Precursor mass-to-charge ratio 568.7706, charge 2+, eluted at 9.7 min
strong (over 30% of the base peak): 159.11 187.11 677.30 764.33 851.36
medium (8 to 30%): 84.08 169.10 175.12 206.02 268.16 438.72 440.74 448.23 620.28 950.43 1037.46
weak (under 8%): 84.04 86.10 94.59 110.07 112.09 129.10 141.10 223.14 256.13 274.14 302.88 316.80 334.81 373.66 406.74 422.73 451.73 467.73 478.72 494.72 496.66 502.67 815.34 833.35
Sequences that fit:
* VSVSSGGDC[Propionamide]VR 0.75
* something unlisted 0.25
Assigned peaks:
mz,ion
175.12,y(1)
448.23,y(3)
620.28,y(5)
677.30,y(6)
764.33,y(7)
851.36,y(8)
950.43,y(9)
1037.46,y(10)
187.11,b(2)
373.66,y(7)-18^2+
833.35,y(8)-18
169.10,b(2)-18
268.16,b(3)-18
159.11,a(2)
256.13,int. SVS-18
274.14,int. SVS
112.09,R-17 immonium

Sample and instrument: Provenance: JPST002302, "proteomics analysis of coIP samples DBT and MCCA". Species: Mus musculus. Heart lysates in RIPA buffer immunoprecipitated with anti-DBT, anti-MCCA or IgG on protein G beads; tryptic peptides analysed label-free by nanoLC C18 on Q Exactive HF, positive ESI, data-dependent acquisition. The sample: genotype: wild type; treatment: anti-DBT antibody pull-down. Protein cleavage by trypsin. Method used for fragmentation: HCD.